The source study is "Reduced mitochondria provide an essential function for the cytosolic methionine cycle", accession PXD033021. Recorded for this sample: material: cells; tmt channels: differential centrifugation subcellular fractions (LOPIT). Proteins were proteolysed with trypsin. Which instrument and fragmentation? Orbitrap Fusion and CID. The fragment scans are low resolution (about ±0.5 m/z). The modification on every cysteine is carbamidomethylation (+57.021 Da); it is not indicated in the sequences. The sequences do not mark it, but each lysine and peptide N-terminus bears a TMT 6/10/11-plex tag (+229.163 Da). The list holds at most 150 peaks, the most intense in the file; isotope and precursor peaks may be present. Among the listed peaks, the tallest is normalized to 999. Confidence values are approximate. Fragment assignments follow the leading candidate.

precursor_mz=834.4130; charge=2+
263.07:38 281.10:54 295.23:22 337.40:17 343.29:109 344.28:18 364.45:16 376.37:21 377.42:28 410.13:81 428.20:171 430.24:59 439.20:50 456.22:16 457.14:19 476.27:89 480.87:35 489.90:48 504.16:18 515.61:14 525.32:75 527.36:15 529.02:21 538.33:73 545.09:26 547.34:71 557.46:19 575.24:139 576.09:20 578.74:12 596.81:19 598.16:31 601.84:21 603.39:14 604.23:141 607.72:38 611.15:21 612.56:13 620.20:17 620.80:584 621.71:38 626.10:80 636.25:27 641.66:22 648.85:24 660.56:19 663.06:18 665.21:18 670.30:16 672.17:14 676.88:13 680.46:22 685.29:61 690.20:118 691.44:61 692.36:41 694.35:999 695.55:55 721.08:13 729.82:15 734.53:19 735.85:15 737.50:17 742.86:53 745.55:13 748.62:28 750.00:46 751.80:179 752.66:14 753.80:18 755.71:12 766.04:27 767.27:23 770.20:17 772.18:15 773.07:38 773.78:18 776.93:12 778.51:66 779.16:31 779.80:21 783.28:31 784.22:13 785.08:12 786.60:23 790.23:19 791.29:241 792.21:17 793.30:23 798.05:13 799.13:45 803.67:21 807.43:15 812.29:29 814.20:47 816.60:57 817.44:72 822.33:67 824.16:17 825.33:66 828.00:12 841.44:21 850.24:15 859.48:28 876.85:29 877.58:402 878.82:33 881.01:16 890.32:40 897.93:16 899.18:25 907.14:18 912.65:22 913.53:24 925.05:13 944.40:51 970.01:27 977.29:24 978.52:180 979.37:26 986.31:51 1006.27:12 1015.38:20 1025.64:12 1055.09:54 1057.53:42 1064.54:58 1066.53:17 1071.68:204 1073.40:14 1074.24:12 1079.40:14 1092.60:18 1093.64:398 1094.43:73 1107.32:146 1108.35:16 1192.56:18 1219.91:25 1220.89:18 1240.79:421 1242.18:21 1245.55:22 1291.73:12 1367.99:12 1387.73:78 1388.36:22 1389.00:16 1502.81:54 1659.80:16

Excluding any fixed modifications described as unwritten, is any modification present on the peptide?
Negative.

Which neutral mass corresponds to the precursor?
M = (m/z − 1.00728) × 2 = 1666.811 Da.

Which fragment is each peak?
281.10,y2 +DF
428.20,y3 +F
575.24,y4 +F
690.20,y5 +D
791.29,y6 +T
890.32,y7 +V
1064.54,y9 +SS
476.27,b2 +FV
604.23,b3 +Q
691.44,b4 +S
778.51,b5 +S
877.58,b6 +V
978.52,b7 +T
1093.64,b8 +D
1240.79,b9 +F
1387.73,b10 +F
1502.81,b11 +D
263.07,y2-H2O
410.13,y3-H2O
859.48,b6-H2O
576.09,y4 iso1
792.21,y6 iso1
979.37,b7 iso1

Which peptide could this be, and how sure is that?
FVQSSVTDFFDF
Confidence in the match: confident, 99%

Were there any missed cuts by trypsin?
There are none.

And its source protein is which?
Sey1/RHD3-like three-helix bundle domain-containing protein (PAPYR_8143, A0ABQ8UDY4), residues 46 to 57.

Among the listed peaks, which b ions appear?
b2, b3, b4, b5, b6, b7, b8, b9, b10 and b11.